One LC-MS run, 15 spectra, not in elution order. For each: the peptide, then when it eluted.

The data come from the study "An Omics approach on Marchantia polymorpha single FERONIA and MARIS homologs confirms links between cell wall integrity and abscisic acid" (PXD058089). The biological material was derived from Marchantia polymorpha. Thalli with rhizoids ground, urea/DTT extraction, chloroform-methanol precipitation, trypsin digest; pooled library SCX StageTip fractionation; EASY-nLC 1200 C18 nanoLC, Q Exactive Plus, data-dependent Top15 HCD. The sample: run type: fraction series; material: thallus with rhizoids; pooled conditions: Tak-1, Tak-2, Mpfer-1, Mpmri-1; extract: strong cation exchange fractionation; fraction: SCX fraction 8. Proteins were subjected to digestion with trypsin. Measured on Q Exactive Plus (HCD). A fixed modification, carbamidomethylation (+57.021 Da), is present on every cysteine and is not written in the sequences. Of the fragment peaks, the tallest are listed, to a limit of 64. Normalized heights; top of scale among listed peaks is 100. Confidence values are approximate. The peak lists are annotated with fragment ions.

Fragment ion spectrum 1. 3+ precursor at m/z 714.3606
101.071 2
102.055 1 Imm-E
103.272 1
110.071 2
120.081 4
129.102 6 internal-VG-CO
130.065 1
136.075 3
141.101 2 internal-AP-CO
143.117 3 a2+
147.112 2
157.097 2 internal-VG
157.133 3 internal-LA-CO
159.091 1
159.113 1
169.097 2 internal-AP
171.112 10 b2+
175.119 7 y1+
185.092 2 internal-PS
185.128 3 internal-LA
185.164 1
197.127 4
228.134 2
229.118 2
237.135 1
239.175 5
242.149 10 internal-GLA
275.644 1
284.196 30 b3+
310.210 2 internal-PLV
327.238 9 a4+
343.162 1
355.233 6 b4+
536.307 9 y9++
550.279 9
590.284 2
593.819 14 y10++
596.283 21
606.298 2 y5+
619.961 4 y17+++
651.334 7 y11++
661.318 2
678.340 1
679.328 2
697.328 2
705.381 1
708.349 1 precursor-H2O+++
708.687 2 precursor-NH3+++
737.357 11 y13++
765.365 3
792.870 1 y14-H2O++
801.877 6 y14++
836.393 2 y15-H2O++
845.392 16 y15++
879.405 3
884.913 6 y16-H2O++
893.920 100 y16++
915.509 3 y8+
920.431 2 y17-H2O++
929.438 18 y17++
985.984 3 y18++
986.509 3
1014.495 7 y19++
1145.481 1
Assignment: LGLAPSEGDDDRPLVGCITR
Conf.: 99%
Recorded at 75.1 min

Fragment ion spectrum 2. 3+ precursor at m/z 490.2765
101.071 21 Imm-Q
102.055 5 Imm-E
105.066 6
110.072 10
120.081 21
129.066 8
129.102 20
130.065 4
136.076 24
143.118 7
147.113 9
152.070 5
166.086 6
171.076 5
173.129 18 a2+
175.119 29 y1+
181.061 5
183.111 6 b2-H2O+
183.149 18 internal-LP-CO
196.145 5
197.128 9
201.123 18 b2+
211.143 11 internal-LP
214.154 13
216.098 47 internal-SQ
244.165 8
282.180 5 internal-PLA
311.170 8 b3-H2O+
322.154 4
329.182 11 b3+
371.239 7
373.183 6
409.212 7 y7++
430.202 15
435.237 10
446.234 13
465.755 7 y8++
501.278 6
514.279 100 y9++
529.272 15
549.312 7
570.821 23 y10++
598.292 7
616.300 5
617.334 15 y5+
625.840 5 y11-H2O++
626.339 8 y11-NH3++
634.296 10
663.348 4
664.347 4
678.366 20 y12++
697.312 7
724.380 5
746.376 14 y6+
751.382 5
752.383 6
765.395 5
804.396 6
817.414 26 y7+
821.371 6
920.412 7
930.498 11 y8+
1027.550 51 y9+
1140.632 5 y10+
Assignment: ISQLPLAEGKQER
Conf.: 99%
Probably mixed in: RTDGVSTSDIIM[+15.9949]R, 3+, precursor 489.58. Ions: y2+ 322.154, b3+ 373.183, b4+ 430.202, y3+ 435.237, b5+ 529.272, b6+ 616.300, y5+ 663.348
Recorded at 44.0 min

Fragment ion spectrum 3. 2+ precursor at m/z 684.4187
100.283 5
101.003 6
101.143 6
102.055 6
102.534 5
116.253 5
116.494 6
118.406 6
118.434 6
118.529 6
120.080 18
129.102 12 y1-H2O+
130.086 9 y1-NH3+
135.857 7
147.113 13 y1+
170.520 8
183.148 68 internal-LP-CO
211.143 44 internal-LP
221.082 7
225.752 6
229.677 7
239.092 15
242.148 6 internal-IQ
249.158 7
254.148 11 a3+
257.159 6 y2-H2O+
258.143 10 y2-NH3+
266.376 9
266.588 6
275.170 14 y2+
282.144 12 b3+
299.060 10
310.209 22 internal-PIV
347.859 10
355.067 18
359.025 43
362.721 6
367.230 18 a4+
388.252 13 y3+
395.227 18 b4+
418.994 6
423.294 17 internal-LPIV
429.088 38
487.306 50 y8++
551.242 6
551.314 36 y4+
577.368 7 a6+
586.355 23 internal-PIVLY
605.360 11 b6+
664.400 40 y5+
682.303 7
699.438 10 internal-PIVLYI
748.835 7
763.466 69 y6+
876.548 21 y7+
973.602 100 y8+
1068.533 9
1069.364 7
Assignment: [-17.0265]-QGILPIVLYIQK
Conf.: 99%
Recorded at 99.9 min

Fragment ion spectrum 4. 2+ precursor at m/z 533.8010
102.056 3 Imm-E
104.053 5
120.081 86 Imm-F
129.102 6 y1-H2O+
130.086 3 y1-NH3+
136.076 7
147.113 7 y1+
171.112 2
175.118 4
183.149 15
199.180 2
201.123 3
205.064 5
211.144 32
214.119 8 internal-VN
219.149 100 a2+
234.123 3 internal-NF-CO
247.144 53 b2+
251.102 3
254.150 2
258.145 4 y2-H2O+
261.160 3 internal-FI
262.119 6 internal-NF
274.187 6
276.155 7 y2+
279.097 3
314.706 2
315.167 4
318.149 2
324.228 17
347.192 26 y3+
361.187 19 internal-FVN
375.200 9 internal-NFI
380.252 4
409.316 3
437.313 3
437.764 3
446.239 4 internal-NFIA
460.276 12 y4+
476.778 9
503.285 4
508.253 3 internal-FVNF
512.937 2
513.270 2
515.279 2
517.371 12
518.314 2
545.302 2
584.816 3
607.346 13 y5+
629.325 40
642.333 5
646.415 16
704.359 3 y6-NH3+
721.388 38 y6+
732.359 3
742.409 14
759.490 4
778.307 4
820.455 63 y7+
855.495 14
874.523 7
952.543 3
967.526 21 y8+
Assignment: VFVNFIAEK
Conf.: 99%
Recorded at 75.8 min

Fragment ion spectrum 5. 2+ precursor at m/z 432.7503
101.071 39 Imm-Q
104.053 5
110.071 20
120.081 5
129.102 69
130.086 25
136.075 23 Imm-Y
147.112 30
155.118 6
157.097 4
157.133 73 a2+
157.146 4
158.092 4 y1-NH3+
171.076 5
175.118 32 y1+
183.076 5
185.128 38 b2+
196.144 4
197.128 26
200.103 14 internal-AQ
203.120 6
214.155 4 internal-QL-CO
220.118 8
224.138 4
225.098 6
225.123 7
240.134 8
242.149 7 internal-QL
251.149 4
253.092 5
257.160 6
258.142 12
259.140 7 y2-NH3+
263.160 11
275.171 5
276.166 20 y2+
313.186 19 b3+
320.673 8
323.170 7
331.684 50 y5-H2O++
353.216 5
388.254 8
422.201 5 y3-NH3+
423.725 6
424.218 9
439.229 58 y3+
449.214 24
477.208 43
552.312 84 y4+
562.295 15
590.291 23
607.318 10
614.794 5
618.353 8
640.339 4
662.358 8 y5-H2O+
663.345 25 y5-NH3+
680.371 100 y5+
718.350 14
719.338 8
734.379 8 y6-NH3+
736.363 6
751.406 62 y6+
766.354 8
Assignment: LAQLYTR
Conf.: 99%
Recorded at 37.2 min

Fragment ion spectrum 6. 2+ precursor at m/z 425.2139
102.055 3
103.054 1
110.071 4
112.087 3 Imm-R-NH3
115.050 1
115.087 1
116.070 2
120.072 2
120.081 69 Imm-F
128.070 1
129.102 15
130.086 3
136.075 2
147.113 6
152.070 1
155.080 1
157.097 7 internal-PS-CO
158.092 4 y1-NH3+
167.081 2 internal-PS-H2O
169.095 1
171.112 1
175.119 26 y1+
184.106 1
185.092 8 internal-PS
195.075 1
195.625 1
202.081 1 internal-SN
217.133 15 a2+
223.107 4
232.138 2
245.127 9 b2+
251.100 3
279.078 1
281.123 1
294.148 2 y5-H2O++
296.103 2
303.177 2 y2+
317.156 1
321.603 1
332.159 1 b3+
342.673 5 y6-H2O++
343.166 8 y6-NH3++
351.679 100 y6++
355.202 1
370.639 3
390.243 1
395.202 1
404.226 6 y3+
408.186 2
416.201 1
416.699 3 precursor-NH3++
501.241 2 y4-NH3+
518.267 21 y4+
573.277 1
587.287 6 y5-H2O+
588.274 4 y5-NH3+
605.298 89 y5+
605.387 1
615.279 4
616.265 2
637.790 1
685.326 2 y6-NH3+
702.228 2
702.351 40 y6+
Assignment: FPSNTQR
Conf.: 99%
Recorded at 15.5 min

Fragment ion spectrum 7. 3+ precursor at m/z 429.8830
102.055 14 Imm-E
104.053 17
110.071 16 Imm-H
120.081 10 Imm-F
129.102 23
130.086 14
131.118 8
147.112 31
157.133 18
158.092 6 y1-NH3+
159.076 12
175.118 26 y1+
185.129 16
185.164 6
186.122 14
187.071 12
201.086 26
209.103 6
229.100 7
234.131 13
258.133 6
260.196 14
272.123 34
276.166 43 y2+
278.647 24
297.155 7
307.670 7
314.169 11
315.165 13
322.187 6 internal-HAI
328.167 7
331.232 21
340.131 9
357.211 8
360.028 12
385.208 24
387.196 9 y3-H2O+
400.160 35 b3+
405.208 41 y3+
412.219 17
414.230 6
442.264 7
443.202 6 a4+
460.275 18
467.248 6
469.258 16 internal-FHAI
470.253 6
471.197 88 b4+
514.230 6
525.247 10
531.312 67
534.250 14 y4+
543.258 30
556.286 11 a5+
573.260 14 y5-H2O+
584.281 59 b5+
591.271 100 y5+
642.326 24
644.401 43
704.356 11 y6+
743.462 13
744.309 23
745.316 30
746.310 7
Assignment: DFHAIIGEETR
Conf.: 99%
Recorded at 61.3 min

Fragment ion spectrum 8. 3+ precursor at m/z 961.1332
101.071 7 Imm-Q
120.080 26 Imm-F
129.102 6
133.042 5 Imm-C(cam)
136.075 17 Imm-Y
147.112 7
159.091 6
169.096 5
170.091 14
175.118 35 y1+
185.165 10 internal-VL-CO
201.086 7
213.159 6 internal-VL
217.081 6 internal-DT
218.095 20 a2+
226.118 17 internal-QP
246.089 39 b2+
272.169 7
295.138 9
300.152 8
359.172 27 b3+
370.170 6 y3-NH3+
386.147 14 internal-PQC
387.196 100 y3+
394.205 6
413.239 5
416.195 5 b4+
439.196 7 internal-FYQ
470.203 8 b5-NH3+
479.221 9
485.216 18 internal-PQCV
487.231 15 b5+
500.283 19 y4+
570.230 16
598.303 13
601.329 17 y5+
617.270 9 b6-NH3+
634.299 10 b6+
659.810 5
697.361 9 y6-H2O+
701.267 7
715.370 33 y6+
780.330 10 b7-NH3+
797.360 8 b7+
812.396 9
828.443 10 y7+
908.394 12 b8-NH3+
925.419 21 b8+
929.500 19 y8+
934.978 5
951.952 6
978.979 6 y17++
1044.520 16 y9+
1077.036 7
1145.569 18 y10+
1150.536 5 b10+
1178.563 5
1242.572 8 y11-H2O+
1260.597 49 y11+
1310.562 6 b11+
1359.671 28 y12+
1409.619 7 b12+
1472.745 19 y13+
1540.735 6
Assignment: NMIGAFYQPQCVLVDTDTLNTLPDR
Conf.: 99%
Recorded at 93.1 min

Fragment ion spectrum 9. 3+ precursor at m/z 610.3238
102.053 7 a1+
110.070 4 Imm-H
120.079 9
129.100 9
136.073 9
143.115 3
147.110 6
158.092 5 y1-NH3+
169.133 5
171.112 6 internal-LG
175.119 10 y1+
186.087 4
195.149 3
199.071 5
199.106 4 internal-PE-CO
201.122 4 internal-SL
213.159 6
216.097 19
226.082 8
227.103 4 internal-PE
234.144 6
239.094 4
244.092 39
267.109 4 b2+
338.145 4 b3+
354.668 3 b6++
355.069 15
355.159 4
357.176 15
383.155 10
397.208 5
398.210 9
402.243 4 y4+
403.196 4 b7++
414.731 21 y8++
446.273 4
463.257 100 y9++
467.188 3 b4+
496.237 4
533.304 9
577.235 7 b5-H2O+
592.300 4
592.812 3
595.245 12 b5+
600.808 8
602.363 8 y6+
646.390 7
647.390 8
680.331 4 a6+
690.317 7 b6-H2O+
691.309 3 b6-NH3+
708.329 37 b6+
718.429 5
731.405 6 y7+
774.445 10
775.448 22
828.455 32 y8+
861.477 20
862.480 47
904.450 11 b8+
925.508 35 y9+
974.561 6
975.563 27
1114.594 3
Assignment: EHAEQLPVPPESLGGIR
Conf.: 99%
Recorded at 74.6 min

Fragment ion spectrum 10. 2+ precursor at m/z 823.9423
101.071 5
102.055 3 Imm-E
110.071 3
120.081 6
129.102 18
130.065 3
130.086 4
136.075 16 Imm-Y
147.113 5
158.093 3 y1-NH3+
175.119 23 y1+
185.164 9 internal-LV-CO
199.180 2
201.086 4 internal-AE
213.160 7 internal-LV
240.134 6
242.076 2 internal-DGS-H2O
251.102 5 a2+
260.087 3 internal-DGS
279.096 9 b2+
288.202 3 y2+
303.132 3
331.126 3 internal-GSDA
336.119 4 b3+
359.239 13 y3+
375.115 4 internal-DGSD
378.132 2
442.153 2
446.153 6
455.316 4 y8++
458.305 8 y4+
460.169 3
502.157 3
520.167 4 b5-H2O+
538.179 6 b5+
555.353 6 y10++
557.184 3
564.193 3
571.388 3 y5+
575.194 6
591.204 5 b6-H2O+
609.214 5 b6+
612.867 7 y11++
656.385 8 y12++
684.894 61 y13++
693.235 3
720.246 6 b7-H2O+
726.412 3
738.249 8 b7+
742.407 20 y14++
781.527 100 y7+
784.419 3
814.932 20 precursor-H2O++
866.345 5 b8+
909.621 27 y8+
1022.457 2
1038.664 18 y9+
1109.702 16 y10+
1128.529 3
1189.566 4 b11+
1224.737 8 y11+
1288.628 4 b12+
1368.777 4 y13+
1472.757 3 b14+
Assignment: YDGSDAEKPLLVAIR
Conf.: 99%
Recorded at 73.8 min

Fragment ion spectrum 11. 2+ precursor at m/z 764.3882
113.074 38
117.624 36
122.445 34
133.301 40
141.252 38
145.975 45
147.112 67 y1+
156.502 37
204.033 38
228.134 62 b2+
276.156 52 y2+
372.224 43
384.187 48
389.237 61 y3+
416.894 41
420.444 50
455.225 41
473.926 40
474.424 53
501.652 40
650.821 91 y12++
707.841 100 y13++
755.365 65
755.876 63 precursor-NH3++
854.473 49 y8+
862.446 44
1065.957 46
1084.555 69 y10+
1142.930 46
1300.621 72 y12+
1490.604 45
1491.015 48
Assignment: LNSETESHVAALEK
Conf.: 99%
Recorded at 40.1 min

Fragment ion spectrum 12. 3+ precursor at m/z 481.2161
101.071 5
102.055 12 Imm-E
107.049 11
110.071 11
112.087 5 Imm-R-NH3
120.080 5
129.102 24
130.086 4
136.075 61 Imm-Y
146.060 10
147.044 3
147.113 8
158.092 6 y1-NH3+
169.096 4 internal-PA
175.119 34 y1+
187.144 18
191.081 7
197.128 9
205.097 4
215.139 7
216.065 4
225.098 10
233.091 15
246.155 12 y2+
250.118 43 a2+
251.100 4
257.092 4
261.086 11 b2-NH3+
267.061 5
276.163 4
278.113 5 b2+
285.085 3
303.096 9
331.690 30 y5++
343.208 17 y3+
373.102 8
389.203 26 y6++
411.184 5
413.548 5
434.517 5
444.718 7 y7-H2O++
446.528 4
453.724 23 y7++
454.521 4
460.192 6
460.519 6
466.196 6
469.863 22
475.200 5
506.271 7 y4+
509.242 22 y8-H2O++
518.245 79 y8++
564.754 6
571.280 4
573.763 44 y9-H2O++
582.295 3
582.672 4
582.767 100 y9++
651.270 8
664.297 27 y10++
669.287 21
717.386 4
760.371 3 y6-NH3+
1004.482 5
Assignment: NYEEEDRYPAR
Conf.: 99%
Recorded at 29.5 min

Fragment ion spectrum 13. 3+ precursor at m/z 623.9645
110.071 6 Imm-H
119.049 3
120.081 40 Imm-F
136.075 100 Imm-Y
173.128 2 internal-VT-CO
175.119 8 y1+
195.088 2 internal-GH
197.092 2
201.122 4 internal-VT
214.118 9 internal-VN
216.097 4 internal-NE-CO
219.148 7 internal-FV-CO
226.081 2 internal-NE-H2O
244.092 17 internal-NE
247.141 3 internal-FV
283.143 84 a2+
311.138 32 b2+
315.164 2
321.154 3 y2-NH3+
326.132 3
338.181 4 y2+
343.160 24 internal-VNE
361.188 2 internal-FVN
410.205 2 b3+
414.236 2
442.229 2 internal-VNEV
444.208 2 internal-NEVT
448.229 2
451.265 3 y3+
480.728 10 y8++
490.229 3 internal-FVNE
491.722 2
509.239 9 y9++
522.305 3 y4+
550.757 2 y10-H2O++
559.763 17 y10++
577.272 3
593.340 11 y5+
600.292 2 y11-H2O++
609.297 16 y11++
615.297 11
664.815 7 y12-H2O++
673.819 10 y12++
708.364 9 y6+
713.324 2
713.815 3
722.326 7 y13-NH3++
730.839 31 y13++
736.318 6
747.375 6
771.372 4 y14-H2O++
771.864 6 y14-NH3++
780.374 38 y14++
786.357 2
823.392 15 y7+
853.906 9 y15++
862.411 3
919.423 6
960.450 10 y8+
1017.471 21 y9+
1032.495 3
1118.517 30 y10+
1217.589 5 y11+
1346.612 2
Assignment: YFVNEVTGHDDAALYR
Conf.: 99%
Recorded at 71.2 min

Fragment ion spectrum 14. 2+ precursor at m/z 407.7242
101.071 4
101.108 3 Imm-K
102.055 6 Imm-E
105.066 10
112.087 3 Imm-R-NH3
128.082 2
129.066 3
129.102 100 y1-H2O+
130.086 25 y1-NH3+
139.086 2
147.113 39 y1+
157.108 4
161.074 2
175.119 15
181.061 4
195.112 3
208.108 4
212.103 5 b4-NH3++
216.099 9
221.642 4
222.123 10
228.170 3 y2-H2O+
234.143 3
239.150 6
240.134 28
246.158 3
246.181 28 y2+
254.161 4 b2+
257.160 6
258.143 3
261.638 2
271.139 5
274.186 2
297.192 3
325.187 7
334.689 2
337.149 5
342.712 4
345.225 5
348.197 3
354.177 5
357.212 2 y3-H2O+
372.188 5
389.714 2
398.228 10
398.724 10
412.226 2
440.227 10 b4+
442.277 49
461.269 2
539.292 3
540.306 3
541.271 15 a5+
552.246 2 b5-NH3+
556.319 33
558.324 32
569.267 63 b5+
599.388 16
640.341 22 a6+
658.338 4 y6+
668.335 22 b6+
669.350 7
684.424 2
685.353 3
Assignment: RPGEEVK
Conf.: 95%
Recorded at 1.2 min

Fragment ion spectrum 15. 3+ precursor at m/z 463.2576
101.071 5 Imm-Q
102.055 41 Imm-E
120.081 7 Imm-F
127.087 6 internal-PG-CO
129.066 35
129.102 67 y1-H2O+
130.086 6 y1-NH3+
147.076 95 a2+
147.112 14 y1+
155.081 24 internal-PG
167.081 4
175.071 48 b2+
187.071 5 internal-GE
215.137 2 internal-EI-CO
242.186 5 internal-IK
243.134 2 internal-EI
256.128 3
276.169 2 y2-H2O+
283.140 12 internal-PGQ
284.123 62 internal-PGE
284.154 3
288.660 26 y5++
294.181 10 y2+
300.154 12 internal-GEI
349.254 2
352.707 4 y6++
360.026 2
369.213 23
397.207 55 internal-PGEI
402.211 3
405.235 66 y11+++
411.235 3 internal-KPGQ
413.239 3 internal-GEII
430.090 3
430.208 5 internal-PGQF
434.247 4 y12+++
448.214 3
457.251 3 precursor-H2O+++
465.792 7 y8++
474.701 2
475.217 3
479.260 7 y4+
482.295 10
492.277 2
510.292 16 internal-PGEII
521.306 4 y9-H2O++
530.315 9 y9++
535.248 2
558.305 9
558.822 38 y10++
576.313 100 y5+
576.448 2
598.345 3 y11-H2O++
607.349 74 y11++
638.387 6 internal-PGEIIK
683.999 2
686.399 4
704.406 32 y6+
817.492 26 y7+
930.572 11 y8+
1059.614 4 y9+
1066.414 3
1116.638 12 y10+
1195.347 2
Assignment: SSPGEIIKPGQFK
Conf.: 99%
Recorded at 52.1 min